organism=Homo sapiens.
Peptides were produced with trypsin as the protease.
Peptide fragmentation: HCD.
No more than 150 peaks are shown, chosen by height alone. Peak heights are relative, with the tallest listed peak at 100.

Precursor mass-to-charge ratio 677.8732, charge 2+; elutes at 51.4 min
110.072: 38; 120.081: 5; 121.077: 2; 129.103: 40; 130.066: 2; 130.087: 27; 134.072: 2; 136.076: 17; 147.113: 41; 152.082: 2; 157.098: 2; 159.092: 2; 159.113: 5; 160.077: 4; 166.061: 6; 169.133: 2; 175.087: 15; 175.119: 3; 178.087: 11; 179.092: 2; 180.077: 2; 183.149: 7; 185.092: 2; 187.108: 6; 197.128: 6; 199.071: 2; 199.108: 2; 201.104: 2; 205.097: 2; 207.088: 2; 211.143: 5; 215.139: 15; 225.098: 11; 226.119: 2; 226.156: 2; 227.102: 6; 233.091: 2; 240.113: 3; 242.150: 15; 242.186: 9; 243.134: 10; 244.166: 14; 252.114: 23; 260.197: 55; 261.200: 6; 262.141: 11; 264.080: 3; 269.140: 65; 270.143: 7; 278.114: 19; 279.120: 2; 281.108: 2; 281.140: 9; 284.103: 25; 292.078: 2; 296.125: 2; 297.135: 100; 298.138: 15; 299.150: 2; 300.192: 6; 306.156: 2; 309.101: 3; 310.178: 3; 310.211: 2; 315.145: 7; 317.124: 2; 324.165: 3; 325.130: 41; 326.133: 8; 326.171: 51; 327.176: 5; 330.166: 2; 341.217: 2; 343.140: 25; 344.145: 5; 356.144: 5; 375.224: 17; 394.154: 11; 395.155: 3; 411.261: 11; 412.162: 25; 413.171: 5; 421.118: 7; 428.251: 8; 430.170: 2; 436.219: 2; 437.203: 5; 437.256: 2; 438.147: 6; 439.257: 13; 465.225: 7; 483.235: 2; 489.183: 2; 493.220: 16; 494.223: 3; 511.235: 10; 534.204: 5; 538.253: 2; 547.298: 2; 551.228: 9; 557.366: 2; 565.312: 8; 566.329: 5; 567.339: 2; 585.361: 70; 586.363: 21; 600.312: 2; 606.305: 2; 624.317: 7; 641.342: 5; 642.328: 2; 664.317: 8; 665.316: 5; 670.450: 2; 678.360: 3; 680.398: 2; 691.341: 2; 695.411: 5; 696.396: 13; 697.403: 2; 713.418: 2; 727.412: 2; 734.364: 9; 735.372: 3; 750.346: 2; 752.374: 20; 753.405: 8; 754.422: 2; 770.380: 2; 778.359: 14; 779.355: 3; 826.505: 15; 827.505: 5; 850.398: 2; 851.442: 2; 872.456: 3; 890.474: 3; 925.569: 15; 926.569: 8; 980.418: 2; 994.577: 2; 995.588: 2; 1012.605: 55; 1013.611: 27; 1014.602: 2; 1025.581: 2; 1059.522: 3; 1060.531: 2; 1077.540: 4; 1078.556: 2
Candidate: (+42.01)-YHSVLQPLDIK
Assignment confidence: 0.99
Modifications: acetylation on the N-terminus; Molecular formula: C63H99N15O18; Precursor error: +1.9 ppm; Source protein: D-amino-acid oxidase (DAO, P14920); Location: 23-33; Protein's organism: Homo sapiens; Order not fixed by the main ion series: Y1-H2, P7-L8
Fragment assignments:
110.072,imm. H
129.103,y1-H2O
130.087,y1-NH3
136.076,imm. Y
147.113,y1
159.113,int(SV-CO)
178.087,a1
179.092,a1 iso1
183.149,int(PL-CO)
187.108,int(SV)
207.088,int(HS-H2O)
211.143,int(PL)
225.098,int(HS)
226.119,int(QP)
242.150,int(LQ)
242.186,y2-H2O
260.197,y2
261.200,y2 iso1
300.192,int(SVL)
306.156,int(HSV-H2O)
315.145,a2
324.165,int(HSV)
325.130,b2-H2O
326.133,b2-H2O iso1
326.171,int(PLD)
327.176,int(PLD) iso1
341.217,int(VLQ)
343.140,b2
344.145,b2 iso1
375.224,y3
412.162,b3-H2O
428.251,int(SVLQ)
430.170,b3
439.257,int(PLDI)
511.235,b4-H2O
566.329,y10-H2O(2+)
585.361,y5
586.363,y5 iso1
624.317,b5-H2O
642.328,b5
695.411,y6-H2O
696.396,y6-NH3
697.403,y6-NH3 iso1
713.418,y6
752.374,b6-H2O
770.380,b6
826.505,y7
827.505,y7 iso1
925.569,y8
926.569,y8 iso1
1012.605,y9
1013.611,y9 iso1
1077.540,b9-H2O